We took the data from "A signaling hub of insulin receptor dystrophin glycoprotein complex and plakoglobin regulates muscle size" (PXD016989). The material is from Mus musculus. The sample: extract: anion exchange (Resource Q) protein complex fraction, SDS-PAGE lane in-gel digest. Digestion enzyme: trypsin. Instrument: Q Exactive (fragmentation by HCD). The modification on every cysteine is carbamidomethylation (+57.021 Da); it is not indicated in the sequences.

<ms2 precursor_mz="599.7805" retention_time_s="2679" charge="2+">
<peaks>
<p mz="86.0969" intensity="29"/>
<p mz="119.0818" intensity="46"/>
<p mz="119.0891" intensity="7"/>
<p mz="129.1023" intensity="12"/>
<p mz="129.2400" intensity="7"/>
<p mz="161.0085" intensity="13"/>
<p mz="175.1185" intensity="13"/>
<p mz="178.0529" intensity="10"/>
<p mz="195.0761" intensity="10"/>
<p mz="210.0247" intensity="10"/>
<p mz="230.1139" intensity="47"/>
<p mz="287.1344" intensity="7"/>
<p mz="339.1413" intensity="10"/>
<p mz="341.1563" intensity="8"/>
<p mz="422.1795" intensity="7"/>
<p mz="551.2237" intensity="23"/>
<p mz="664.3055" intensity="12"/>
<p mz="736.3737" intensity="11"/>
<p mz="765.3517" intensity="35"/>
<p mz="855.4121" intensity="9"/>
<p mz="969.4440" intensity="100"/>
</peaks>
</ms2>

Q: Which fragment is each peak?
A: 969.4440 y8, 230.1139 b2, 765.3517 y6, 86.0969 immonium L/I, 551.2237 y4, 175.1185 y1, 664.3055 y5, 287.1344 b3, 422.1795 y3

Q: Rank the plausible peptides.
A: TQGFTLESCR
ID confidence: 99%
Not ruled out: none found

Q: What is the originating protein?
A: Calpain-3 (Capn3, Q64691), residues 689 to 698.

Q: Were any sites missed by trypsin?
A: Missed sites: 0.

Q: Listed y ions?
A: y1, y3, y4, y5, y6 and y8.